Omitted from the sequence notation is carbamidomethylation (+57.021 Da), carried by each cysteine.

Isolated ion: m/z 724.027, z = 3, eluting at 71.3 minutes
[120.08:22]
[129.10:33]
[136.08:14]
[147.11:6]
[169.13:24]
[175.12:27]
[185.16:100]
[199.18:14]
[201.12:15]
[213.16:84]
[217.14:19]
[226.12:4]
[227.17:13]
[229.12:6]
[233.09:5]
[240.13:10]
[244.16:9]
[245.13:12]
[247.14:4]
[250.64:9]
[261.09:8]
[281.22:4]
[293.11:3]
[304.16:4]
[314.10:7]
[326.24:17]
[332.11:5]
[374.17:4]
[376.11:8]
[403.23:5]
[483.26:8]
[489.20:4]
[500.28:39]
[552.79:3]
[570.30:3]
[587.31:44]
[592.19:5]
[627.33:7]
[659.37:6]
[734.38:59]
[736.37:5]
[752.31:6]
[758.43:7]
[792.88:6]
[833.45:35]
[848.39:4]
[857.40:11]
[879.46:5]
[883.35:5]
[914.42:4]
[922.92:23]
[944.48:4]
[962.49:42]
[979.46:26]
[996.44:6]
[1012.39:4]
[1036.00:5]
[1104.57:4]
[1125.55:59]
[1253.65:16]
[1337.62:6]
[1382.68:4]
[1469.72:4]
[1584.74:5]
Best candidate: VLLMEDSEKYEVFSPVER
How sure: confident
Next best: -
Modifications: none
Calculated mass: 2169.0664 Da
Backbone bonds with an ion: 17 of 17
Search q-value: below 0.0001
From protein: Cilia- and flagella-associated protein 300 (Cfap300, Q8CC70)
Location: 146-163
Fragment ions: 175.12 (y1), 304.16 (y2), 403.23 (y3), 500.28 (y4), 250.64 (y4(2+)), 587.31 (y5), 734.38 (y6), 833.45 (y7), 962.49 (y8), 1125.55 (y9), 1253.65 (y10), 627.33 (y10(2+)), 1382.68 (y11), 1469.72 (y12), 1584.74 (y13), 792.88 (y13(2+)), 857.40 (y14(2+)), 922.92 (y15(2+)), 979.46 (y16(2+)), 1036.00 (y17(2+)), 213.16 (b2), 326.24 (b3), 1337.62 (b11), 483.26 (y4-17), 944.48 (y8-18), 848.39 (y14-18(2+)), 185.16 (a2), 199.18 (int LL-28), 201.12 (int EV-28), 217.14 (int LM-28), 227.17 (int LL), 229.12 (int EV), 233.09 (int ME-28), 245.13 (int LM), 247.14 (int VF), 261.09 (int ME), 293.11 (int YE), 314.10 (int EDS-18), 332.11 (int EDS), 374.17 (int LME), 376.11 (int MED), 489.20 (int LMED), 120.08 (imm F), 136.08 (imm Y)

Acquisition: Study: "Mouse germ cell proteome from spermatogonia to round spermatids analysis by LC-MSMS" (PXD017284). Species of origin: Mus musculus. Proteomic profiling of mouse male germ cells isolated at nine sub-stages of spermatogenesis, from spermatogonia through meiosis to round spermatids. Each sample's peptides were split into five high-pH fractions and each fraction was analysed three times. Sample conditions: material: male germ cells; time: round spermatids; fraction: fraction 1. The proteins underwent trypsin digestion. Recorded with HCD fragmentation (instrument: Q Exactive HF).